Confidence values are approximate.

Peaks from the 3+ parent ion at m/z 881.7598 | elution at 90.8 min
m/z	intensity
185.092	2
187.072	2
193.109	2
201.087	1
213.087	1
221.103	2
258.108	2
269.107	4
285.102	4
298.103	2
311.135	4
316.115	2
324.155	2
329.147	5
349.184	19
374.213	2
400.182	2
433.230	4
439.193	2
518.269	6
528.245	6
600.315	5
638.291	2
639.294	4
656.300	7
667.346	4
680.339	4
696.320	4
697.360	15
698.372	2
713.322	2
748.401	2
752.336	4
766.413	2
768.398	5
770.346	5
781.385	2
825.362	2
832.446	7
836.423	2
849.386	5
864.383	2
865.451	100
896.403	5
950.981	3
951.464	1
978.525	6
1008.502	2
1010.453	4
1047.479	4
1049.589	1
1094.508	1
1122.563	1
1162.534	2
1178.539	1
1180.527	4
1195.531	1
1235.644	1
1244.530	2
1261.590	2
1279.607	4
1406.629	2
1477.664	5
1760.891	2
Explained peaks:
ion	m/z
y3 +AQR	374.213
y5 +PE	600.315
y6 +P	697.360
y6^2+	349.184
y7 +A	768.398
y8 +P	865.451
y8^2+	433.230
y9 +L	978.525
y10 +A	1049.589
y12 +GE	1235.644
y24^2+	1122.563
b2 +EA	201.087
b3 +Q	329.147
b4 +A	400.182
b6 +GA	528.245
b8 +GA	656.300
b9 +G	713.322
b10 +G	770.346
b14	1180.527
b15 +V	1279.607
y6-NH3	680.339
b3-H2O	311.135
b5-H2O	439.193
b8-H2O	638.291
b10-H2O	752.336
b11-H2O	849.386
b14-H2O	1162.534
b15-H2O	1261.590
internal-EG	187.072
internal-GEA	258.108
internal-EGE-H2O	298.103
internal-EGE	316.115
internal-PPE	324.155
Leading candidate: EAQAGAGAGGPPESVEGEALPAPPEAQR - very high
Chemical formula: C111H175N33O42
Calculated mass: 2642.2572 Da
Mass error: +0.1 ppm
Matched intensity: 73%
Species: Macaca mulatta
Observed mass: 2642.258 Da
Order not shown by the fragments: E1-A2, G5-A6, G7-A8, P11-S14, G17-E18, P24-E25, A26-R28

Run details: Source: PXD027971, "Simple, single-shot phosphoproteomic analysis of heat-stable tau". Species in the dataset: Macaca mulatta and Rattus norvegicus. Recorded for this sample: material: dorsolateral prefrontal cortex; time: 25.3 years of age; age group: aged; extract: heat-stable fraction, total lysate (unenriched). Digest: trypsin. MS used: Q Exactive.